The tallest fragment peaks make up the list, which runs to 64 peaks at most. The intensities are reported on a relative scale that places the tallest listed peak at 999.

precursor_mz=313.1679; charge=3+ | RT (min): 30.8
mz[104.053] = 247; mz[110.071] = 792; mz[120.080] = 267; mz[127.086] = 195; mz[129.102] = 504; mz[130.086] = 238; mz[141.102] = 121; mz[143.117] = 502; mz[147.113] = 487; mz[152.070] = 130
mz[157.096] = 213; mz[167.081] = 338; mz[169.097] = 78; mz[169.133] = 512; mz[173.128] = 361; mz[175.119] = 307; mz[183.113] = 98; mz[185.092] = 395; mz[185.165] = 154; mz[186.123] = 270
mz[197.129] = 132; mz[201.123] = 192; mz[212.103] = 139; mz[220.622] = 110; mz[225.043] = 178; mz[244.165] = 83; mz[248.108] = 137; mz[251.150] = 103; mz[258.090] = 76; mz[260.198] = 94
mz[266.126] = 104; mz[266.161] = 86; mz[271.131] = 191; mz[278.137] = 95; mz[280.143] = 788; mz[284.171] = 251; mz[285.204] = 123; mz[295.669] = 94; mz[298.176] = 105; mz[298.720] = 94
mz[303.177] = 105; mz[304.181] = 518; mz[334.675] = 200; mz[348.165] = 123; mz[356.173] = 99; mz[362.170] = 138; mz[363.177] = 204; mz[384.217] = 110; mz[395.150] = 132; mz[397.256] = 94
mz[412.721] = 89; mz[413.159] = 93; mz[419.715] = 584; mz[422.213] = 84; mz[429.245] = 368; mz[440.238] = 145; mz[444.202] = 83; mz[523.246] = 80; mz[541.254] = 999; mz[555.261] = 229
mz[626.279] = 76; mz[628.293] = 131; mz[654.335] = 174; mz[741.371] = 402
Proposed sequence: VPSLPC(cam)HK
Certainty: very strong, 99%
Competing matches: none close
PTMs: carbamidomethylation on C6
Formula: C41H68N12O11S
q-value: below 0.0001
Source protein: tRNA methyltransferase 10 homolog C (Trmt10c, A0A9J7FXQ5)
Protein positions: 40-47
Protein's organism: Cricetulus griseus
Measured neutral mass: 936.482 Da
Assignments:
mz[104.053] = 247 "none"; mz[110.071] = 792 "imm(H)"; mz[120.080] = 267 "none"; mz[127.086] = 195 "none"; mz[129.102] = 504 "y1-H2O"; mz[130.086] = 238 "y1-NH3"; mz[141.102] = 121 "none"; mz[143.117] = 502 "none"; mz[147.113] = 487 "y1"; mz[152.070] = 130 "none"
mz[157.096] = 213 "none"; mz[167.081] = 338 "none"; mz[169.097] = 78 "none"; mz[169.133] = 512 "a2"; mz[173.128] = 361 "none"; mz[175.119] = 307 "none"; mz[183.113] = 98 "none"; mz[185.092] = 395 "none"; mz[185.165] = 154 "none"; mz[186.123] = 270 "none"
mz[197.129] = 132 "b2"; mz[201.123] = 192 "none"; mz[212.103] = 139 "none"; mz[220.622] = 110 "none"; mz[225.043] = 178 "none"; mz[244.165] = 83 "none"; mz[248.108] = 137 "none"; mz[251.150] = 103 "none"; mz[258.090] = 76 "none"; mz[260.198] = 94 "none"
mz[266.126] = 104 "none"; mz[266.161] = 86 "y2-H2O"; mz[271.131] = 191 "y4²⁺"; mz[278.137] = 95 "none"; mz[280.143] = 788 "none"; mz[284.171] = 251 "y2"; mz[285.204] = 123 "none"; mz[295.669] = 94 "none"; mz[298.176] = 105 "PSL internal"; mz[298.720] = 94 "none"
mz[303.177] = 105 "none"; mz[304.181] = 518 "none"; mz[334.675] = 200 "none"; mz[348.165] = 123 "none"; mz[356.173] = 99 "none"; mz[362.170] = 138 "none"; mz[363.177] = 204 "none"; mz[384.217] = 110 "none"; mz[395.150] = 132 "PC(cam)H internal"; mz[397.256] = 94 "none"
mz[412.721] = 89 "none"; mz[413.159] = 93 "none"; mz[419.715] = 584 "y7²⁺"; mz[422.213] = 84 "none"; mz[429.245] = 368 "none"; mz[440.238] = 145 "none"; mz[444.202] = 83 "y3"; mz[523.246] = 80 "y4-H2O"; mz[541.254] = 999 "y4"; mz[555.261] = 229 "PSLPC(cam) internal"
mz[626.279] = 76 "none"; mz[628.293] = 131 "none"; mz[654.335] = 174 "none"; mz[741.371] = 402 "y6"

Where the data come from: Source species: Cricetulus griseus. Protease used: trypsin. MS instrument: Orbitrap Eclipse | fragmentation: HCD.